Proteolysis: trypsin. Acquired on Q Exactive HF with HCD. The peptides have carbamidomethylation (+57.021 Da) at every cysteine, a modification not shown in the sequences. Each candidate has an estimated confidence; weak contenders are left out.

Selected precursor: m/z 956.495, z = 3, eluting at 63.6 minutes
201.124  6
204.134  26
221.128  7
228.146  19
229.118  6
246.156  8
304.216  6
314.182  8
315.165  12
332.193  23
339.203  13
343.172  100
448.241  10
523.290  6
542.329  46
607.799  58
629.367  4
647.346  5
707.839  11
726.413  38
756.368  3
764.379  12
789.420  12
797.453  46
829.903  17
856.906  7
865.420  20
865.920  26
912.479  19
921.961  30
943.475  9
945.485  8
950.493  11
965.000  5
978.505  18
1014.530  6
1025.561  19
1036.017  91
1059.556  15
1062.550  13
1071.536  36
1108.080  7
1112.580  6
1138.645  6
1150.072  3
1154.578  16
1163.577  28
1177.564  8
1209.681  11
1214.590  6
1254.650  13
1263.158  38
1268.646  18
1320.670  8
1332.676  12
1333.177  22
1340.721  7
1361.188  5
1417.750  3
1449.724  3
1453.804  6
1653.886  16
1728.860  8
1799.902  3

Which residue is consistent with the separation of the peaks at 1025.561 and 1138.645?
A gap of 113.084 fits leucine or isoleucine (L/I), residue mass 113.084.

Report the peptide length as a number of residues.
It has 27 residues.

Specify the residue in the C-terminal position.
Lysine, K.

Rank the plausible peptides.
RADGRLPEGFDAELMALLDAPSPLQGK (firm, 99%)

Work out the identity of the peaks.
201.124  LD-28 internal
204.134  y2
228.146  b2
229.118  LD internal
314.182  y3-18
315.165  y3-17
332.193  y3
339.203  PLQ internal
343.172  b3
448.241  b8(2+)
523.290  PSPLQ internal
542.329  y5
607.799  b11(2+)
629.367  y6
707.839  b13(2+)
726.413  y7
764.379  b14(2+)
797.453  y8
829.903  b15(2+)
856.906  b16-17(2+)
865.420  b16(2+)
865.920  b16(2+) M+1
912.479  y9
921.961  b17(2+)
950.493  precursor-18(3+)
978.505  b18(2+)
1025.561  y10
1036.017  b19(2+)
1071.536  b20(2+)
1138.645  y11
1154.578  b22-18(2+)
1163.577  b22(2+)
1209.681  y12
1214.590  b11
1254.650  y24-17(2+)
1263.158  y24(2+)
1268.646  b24(2+)
1320.670  y25(2+)
1332.676  b25(2+)
1333.177  b25(2+) M+1
1340.721  y13
1361.188  b26(2+)
1453.804  y14
1653.886  y16

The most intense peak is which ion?
The ion b3 gives the peak at m/z 343.172; it corresponds to the first 3 residues (RAD), charge 1+.

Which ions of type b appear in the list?
b2, b3, b8, b11, b13, b14, b15, b16, b17, b18, b19, b20, b22, b24, b25 and b26.

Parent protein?
Transketolase (BJN34_31390, A0A1U9V0B8), residues 333 to 359.